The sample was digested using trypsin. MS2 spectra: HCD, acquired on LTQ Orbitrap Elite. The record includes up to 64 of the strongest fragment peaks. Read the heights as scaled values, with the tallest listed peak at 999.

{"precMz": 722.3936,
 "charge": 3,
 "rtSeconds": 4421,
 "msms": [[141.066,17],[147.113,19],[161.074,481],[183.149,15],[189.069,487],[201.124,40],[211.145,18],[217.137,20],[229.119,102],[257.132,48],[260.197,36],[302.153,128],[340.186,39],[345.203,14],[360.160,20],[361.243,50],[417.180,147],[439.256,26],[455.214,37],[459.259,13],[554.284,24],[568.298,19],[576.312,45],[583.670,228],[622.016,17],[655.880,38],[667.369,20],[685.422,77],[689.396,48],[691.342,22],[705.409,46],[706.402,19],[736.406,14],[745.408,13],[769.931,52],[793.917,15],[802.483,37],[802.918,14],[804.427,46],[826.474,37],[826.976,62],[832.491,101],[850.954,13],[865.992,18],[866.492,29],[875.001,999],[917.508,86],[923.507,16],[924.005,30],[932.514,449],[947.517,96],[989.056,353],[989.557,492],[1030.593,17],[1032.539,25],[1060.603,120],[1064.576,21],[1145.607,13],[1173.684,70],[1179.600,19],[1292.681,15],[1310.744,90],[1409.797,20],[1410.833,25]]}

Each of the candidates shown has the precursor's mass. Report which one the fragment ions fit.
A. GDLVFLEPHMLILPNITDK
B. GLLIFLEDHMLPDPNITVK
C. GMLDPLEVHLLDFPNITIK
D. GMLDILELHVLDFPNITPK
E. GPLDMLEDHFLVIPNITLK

It's C: GMLDPLEVHLLDFPNITIK.

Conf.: very high
Ion assignments: 875.00 is y15²⁺, 989.56 is y17²⁺ M+1, 189.07 is b2, 161.07 is a2, 932.51 is y16²⁺, 989.06 is y17²⁺, 417.18 is b4, 302.15 is b3, 1060.60 is y9, 229.12 is int. LD, 832.49 is y7, 947.52 is y8, 1310.74 is y11, 685.42 is y6, 1173.68 is y10, 826.98 is y14²⁺ M+1, 769.93 is y13²⁺, 361.24 is y3, 689.40 is int. PLEVHL, 705.41 is y12²⁺, 576.31 is int. PLEVH, 201.12 is int. LD-CO, 340.19 is int. PLE, 655.88 is y11²⁺, 455.21 is int. DPLE, 826.47 is y14²⁺, 260.20 is y2, 924.01 is y16-NH3²⁺, 866.49 is y15-NH3²⁺, 439.26 is int. LDPL, 360.16 is int. MLD, 147.11 is y1, 211.15 is int. PL, 865.99 is y15-H2O²⁺, 923.51 is y16-H2O²⁺, 183.15 is int. PL-CO